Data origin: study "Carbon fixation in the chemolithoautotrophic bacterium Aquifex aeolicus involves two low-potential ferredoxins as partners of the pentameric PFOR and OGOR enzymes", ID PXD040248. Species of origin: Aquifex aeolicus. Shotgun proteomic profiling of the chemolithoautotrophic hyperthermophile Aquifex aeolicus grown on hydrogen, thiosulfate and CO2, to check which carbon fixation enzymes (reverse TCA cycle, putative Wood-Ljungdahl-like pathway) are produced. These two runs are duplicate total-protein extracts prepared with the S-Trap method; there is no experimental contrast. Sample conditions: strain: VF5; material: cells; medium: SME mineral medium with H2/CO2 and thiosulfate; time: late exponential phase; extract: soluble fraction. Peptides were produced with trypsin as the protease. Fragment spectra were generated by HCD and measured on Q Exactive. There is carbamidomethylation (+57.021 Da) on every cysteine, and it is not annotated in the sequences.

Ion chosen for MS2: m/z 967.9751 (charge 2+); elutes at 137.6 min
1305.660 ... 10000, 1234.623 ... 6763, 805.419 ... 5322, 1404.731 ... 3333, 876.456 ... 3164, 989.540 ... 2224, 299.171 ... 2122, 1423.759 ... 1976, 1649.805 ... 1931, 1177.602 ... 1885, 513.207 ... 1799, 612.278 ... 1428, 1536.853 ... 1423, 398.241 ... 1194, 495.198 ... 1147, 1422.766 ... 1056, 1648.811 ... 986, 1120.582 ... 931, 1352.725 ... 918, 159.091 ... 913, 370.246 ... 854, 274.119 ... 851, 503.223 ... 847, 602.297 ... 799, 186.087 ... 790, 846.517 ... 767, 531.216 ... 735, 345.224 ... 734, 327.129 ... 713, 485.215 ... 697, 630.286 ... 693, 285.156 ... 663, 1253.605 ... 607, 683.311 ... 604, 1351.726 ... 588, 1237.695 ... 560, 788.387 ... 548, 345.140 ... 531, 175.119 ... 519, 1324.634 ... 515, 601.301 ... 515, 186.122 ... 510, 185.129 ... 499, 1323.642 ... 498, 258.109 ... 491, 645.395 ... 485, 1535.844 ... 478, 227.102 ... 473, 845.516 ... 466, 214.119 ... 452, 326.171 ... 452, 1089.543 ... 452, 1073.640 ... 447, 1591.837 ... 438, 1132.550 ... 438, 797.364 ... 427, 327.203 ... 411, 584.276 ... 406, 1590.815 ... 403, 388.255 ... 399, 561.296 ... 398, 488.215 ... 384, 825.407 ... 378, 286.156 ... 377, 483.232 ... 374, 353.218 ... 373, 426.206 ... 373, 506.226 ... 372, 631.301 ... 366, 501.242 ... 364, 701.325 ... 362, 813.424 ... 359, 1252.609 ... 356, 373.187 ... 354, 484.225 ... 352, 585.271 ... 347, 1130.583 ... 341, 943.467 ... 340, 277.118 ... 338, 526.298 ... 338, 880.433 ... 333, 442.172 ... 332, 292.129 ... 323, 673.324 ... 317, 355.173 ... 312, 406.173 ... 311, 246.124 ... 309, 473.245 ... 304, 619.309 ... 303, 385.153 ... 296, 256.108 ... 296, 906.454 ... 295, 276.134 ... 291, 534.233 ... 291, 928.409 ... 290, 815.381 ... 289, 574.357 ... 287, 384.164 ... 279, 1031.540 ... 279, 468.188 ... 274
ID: EGASWVAGGMLAPFSEGLR
P(correct): 0.99
Intensity explained: 58%
Cleavages seen: 13 of 18
Source protein: Glycine oxidase ThiO (thiO, A0A7C5LAI1)
Position in protein: 35-53
Organism: Aquifex aeolicus
Measured neutral mass: 1933.936 Da
Ions assigned: imm W at 159.091; y1 at 175.119; internal-AGG at 186.087; internal-SW-CO at 246.124; internal-SW-H2O at 256.108; b3 at 258.109; internal-SW at 274.119; internal-VAGG at 285.156; internal-WV at 286.156; b4-H2O at 327.129; b4 at 345.140; y3 at 345.224; internal-SWV at 373.187; a5 at 503.223; b5-H2O at 513.207; b5 at 531.216; y5 at 561.296; a6 at 602.297; b6-H2O at 612.278; b6 at 630.286; b7-H2O at 683.311; b7 at 701.325; y7-NH3 at 788.387; b9-H2O at 797.364; y7 at 805.419; y8 at 876.456; y9 at 989.540; y10 at 1120.582; y11 at 1177.602; y12 at 1234.623; y13 at 1305.660; y14 at 1404.731; y15 at 1590.815
Probable co-eluting peptide: IANVLADYNISIASVLQK [z=2] - b2 at 185.129; b3 at 299.171; y3 at 388.255; b4 at 398.241; y5 at 574.357; y6 at 645.395